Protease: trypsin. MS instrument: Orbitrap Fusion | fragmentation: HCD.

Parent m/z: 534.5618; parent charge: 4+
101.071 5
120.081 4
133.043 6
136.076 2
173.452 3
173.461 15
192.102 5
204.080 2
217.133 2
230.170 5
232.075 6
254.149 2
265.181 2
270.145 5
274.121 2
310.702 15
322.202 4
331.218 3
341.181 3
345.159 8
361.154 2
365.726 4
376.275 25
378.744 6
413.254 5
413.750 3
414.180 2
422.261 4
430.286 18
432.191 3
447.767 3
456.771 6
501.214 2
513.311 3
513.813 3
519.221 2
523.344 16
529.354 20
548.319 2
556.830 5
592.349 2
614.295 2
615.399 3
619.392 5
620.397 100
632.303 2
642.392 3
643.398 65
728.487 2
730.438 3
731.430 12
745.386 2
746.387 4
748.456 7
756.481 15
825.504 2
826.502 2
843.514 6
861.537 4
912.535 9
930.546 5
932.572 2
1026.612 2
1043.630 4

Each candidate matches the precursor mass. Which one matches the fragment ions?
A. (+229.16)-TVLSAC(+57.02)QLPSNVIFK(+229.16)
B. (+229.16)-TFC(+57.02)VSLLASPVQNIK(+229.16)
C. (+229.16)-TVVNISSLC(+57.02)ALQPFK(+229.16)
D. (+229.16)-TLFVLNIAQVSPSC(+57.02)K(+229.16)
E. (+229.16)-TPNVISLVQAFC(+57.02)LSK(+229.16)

Answer: C

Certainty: very strong, 99%
Peak annotations:
mz,ion
101.071,Q immonium
120.081,F immonium
133.043,C(cam) immonium
204.080,int(C(+57.02)A-CO)
230.170,intact tag
232.075,int(C(+57.02)A)
274.121,int(LC(+57.02))
310.702,y3^2
331.218,b1
345.159,int(LC(+57.02)A)
361.154,int(SLC(+57.02))
376.275,y1
430.286,b2
432.191,int(SLC(+57.02)A)
523.344,y2
529.354,b3
615.399,a4
620.397,y3
643.398,b4
728.487,a5
731.430,y4-NH3
748.456,y4
756.481,b5
825.504,b6-H2O
843.514,b6
861.537,y5
912.535,b7-H2O
930.546,b7
932.572,y6
1026.612,b8-NH3
1043.630,b8